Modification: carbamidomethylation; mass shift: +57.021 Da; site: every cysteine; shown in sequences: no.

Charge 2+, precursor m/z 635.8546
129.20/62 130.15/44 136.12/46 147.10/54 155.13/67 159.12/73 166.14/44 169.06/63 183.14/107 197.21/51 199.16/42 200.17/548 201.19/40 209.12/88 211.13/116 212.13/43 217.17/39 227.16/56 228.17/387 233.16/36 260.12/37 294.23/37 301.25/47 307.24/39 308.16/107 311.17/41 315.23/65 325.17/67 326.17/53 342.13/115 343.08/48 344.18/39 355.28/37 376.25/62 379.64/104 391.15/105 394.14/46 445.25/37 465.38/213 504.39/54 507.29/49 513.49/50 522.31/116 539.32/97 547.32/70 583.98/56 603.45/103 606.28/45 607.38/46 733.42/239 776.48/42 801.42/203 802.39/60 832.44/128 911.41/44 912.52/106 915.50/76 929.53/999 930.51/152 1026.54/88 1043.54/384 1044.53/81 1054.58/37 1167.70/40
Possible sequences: {"NLNPVWRPFK": "99%"}
Modifications: none
Protein: Copine-3 (CPNE3, O75131)
Organism: Homo sapiens
Fragment matches:
| m/z | ion |
|---|---|
| 929.53 | y7+ |
| 200.17 | a2+ |
| 228.17 | b2+ |
| 1043.54 | y8+ |
| 733.42 | y5+ |
| 465.38 | y7++ |
| 930.51 | y7+ M+1 |
| 832.44 | y6+ |
| 522.31 | y8++ |
| 211.13 | b2-NH3+ |
| 342.13 | b3+ |
| 912.52 | y7-NH3+ |
| 391.15 | y3+ |
| 1026.54 | y8-NH3+ |
| 1044.53 | y8+ M+1 |
| 159.12 | W immonium |
| 547.32 | y4+ |
| 325.17 | b3-NH3+ |
| 147.10 | y1+ |
| 294.23 | y2+ |

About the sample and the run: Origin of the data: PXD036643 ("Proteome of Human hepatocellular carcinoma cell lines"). This one is from Homo sapiens. The sample: run type: fraction series; strain: HCCLM3; material: cultured cells; health: hepatocellular carcinoma; medium: DMEM with 10% fetal bovine serum; extract: whole-cell lysate tryptic peptides, high-pH reversed-phase fractionated; fraction: 1. The digestion used trypsin. The measurements used Q Exactive HF as the mass spectrometer and HCD for fragmentation. Low-resolution MS/MS; allow 0.5 m/z on fragment masses.